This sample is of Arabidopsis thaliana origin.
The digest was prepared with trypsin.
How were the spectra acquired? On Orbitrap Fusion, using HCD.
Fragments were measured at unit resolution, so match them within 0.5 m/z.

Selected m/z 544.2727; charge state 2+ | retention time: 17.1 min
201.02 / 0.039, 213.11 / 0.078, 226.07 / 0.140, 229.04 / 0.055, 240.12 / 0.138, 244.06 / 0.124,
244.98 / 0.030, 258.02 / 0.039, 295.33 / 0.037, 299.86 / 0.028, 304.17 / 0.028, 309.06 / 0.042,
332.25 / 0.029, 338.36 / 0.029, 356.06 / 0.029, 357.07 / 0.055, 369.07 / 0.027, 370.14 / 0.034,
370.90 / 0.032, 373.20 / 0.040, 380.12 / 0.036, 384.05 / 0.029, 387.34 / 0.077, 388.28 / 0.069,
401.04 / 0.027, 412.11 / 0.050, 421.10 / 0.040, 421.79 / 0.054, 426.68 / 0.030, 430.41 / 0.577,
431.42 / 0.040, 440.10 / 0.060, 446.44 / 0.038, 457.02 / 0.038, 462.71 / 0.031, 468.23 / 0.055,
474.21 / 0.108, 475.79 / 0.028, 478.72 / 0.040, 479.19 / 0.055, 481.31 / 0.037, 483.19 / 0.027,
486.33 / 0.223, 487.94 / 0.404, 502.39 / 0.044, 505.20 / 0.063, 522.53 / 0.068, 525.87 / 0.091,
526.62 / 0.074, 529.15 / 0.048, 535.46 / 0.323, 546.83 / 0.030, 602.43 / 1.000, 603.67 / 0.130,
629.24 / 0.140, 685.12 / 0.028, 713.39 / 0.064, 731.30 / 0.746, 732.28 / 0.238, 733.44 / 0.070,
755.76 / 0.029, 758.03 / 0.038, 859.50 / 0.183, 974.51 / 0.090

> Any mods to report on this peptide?
No modification to report.

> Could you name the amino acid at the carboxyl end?
R = arginine.

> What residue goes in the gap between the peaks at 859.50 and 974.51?
The gap amounts to 115.01; the matching residue is aspartate (D) at residue mass 115.03.

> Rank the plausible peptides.
1) IDKEGASPDR [0.99]

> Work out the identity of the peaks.
229.04 → b2
387.34 → y3
430.41 → y8 2+
468.23 → b4-H2O
474.21 → y4
486.33 → b4
487.94 → y9 2+
535.46 → p-H2O 2+
602.43 → y6
713.39 → y7-H2O
731.30 → y7
732.28 → y7 M+1
859.50 → y8
974.51 → y9

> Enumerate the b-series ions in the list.
b2 and b4.

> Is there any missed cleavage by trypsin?
It contains 1, located after K3.

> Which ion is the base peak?
The annotation at m/z 602.43 is y6, which stands for the last 6 residues (GASPDR), charge 1+.